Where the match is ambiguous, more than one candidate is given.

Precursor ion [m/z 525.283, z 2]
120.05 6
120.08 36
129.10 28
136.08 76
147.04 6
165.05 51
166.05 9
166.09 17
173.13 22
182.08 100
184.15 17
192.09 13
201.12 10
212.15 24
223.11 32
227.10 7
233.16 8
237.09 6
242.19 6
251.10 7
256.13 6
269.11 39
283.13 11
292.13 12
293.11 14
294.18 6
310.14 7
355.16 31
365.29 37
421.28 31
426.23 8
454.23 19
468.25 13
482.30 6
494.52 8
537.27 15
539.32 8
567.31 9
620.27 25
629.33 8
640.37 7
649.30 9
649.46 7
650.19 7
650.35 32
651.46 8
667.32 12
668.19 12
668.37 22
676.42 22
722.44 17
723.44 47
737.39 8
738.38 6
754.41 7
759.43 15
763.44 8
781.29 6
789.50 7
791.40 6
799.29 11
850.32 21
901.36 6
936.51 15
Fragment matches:
136.08,Y immonium
173.13,a2
182.08,y1
201.12,b2
251.10,y2-H2O
269.11,y2
426.23,b4
468.25,internal QPLE
539.32,b5
640.37,a6
650.35,b6-H2O
668.37,b6
763.44,b7-H2O
First choice: SLQPLELSY
Confidence in the match: likely, 70%
Could also be: SPALLEGLSY (unlikely, 20%)
Observed mass: 1048.551 Da

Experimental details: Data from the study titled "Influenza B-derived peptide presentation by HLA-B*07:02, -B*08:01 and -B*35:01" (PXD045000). Species of origin: Homo sapiens. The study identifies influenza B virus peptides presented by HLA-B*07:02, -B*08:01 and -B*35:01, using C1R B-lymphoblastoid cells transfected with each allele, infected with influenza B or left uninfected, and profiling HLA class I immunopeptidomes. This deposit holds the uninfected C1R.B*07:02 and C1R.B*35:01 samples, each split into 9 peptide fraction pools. Experimental condition: strain: C1R.B*35:01; material: B-lymphoblastoid cells; genotype: transfected with HLA-B*35:01; treatment: uninfected; extract: HLA class I peptides immunopurified with W6/32 antibody; fraction: pool 8. Prep note: protease digestion skipped. Data were collected on Q Exactive.